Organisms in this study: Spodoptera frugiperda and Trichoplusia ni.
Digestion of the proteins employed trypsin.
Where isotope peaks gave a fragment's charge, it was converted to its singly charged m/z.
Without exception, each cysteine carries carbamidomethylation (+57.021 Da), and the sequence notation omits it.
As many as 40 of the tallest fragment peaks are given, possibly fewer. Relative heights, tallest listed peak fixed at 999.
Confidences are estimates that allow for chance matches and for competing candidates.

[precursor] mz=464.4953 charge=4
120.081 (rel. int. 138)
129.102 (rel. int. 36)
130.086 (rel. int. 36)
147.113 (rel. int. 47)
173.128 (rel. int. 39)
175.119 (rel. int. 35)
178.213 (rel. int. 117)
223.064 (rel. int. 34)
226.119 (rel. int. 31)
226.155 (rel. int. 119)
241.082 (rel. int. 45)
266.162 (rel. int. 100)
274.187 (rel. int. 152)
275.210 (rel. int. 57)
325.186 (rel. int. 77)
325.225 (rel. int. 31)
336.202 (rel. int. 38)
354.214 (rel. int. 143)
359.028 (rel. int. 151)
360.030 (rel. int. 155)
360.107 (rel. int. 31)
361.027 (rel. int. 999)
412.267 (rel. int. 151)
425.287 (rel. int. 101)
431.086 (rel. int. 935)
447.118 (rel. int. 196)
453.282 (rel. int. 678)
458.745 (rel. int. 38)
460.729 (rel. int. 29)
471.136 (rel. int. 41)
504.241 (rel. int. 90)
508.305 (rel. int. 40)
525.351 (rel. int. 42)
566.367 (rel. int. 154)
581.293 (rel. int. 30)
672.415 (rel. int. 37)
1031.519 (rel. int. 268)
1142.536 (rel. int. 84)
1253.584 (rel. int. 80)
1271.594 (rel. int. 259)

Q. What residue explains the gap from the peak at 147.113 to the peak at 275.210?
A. They sit 128.097 apart, and that matches lysine (K) (residue mass 128.095).

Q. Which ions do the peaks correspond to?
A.
* 147.113 = y1
* 275.210 = y2
* 412.267 = y3
* 525.351 = y4
* 672.415 = y5
* 458.745 = y7^2
* 1031.519 = y8
* 226.155 = b2
* 354.214 = b3
* 453.282 = b4
* 566.367 = b5
* 129.102 = y1-H2O
* 130.086 = y1-NH3
* 1271.594 = y10-H2O
* 336.202 = b3-H2O
* 425.287 = a4
* 325.186 = int(PQV)
* 120.081 = immonium F

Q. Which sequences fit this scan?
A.
  KPQVIEEDDEFLHKK, probability 99%

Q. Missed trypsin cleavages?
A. Yes: after K14 (1 in all).

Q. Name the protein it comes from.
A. Proline-rich protein PRCC (LOC113496667, A0A7E5VTT3, Trichoplusia ni), residues 68 to 82.